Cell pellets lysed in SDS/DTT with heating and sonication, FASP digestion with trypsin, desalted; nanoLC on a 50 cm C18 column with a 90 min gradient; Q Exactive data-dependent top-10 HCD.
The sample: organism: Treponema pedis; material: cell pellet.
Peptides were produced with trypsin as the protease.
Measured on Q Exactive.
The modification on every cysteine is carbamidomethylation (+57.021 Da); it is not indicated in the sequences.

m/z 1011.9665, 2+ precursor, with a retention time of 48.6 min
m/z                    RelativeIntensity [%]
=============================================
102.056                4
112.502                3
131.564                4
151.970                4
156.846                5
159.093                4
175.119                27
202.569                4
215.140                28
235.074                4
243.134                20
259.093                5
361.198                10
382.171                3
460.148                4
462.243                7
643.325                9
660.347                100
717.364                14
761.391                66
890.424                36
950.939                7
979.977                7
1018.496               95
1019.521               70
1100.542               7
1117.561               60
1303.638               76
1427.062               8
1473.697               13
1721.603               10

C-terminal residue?
Arginine, symbol R.

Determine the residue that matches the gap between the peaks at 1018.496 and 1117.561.
The gap comes to 99.065. The residue that fits is valine (V), residue mass 99.068.

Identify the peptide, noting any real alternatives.
LEENSM[+15.9949]WVQETPTTWR 99%

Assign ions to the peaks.
102.06	E immonium
159.09	W immonium
175.12	y1
215.14	a2
235.07	internal SM[+15.9949]
243.13	b2
259.09	internal EE
361.20	y2
462.24	y3
643.33	y5-NH3
660.35	y5
761.39	y6
890.42	y7
1018.50	y8
1100.54	y9-NH3
1117.56	y9
1303.64	y10

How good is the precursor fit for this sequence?
Calculated m/z: 1011.9649; error: +1.6 ppm.

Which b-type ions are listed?
b2.